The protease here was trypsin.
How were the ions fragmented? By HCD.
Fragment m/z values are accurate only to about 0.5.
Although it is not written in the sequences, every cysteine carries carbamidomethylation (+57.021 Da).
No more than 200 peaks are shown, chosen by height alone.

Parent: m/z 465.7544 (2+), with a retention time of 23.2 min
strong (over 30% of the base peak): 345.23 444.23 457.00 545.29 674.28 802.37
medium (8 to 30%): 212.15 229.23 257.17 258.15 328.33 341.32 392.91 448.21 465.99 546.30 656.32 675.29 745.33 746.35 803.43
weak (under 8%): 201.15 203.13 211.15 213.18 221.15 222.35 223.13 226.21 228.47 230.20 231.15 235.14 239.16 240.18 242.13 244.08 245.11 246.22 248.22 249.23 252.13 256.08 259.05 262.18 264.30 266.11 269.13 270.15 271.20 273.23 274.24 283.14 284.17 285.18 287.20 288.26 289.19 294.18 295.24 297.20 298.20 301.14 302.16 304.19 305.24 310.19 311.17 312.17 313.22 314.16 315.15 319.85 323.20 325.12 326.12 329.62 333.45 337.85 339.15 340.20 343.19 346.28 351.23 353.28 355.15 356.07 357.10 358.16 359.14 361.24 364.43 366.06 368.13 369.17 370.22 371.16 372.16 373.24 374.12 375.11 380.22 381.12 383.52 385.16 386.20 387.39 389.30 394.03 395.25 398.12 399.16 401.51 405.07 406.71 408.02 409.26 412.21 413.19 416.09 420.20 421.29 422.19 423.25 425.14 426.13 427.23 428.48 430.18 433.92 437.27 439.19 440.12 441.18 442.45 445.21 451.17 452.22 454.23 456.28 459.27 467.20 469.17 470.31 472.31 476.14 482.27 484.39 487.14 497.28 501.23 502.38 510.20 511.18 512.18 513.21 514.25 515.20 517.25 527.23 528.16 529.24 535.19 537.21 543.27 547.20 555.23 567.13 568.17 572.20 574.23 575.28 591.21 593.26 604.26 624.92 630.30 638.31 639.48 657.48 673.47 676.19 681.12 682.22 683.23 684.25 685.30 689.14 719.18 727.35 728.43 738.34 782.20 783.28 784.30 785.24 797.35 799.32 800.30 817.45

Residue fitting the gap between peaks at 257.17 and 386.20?
Gap 129.03: glutamate (E), residue mass 129.04.

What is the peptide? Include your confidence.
{"GAGAETVGLR": "99%"}

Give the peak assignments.
674.28: y6 | 545.29: y5 | 802.37: y8 | 345.23: y3 | 444.23: y4 | 457.00: precursor-H2O(2+) | 745.33: y7 | 675.29: y6 iso1 | 803.43: y8 iso1 | 656.32: y6-H2O | 546.30: y5 iso1 | 257.17: b4 | 392.91: y8-H2O(2+) | 746.35: y7 iso1 | 445.21: y4 iso1 | 657.48: y6-H2O iso1 | 368.13: b5-H2O | 386.20: b5 | 469.17: b6-H2O | 427.23: y4-NH3 | 270.15: y2-H2O | 527.23: y5-H2O | 727.35: y7-H2O | 470.31: b6-H2O iso1